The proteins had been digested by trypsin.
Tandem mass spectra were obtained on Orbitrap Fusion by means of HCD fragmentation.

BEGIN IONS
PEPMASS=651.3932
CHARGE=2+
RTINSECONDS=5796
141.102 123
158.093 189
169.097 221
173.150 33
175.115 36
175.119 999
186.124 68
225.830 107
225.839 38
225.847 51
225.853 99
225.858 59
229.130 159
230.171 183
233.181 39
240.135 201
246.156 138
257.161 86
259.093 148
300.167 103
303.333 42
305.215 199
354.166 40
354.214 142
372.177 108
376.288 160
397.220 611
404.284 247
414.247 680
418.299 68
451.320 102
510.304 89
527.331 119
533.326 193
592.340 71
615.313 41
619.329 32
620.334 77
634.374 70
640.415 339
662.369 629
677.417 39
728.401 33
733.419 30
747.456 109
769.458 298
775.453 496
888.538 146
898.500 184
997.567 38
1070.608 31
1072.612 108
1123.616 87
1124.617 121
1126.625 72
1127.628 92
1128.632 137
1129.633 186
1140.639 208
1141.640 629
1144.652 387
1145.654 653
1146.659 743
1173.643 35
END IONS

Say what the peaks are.
175.119 (y1 +R), 246.156 (y2 +A), 414.247 (y4 +PA), 527.331 (y5 +I), 640.415 (y6 +I), 769.458 (y7 +E), 898.500 (y8 +E), 404.284 (b1 +[TMTpro]-V), 533.326 (b2 +E), 662.369 (b3 +E), 775.453 (b4 +I), 888.538 (b5 +I), 158.093 (y1-NH3), 229.130 (y2-NH3), 300.167 (y3-NH3), 397.220 (y4-NH3), 510.304 (y5-NH3), 376.288 (a1), 634.374 (a3), 747.456 (a4), 141.102 (PA-CO internal), 169.097 (PA internal), 240.135 (PAA internal), 259.093 (EE internal), 354.166 (EEI-H2O internal), 372.177 (EEI internal), 305.215 (cleaved tag)

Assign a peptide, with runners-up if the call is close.
[TMTpro]-VEEIIPAAR
Estimated confidence: confident

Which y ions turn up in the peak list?
y1, y2, y4, y5, y6, y7 and y8.

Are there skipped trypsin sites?
No missed sites.

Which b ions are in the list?
b1, b2, b3, b4 and b5.

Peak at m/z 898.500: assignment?
m/z 898.500 is identified as y8, representing the last 8 residues (EEIIPAAR), charge 1+.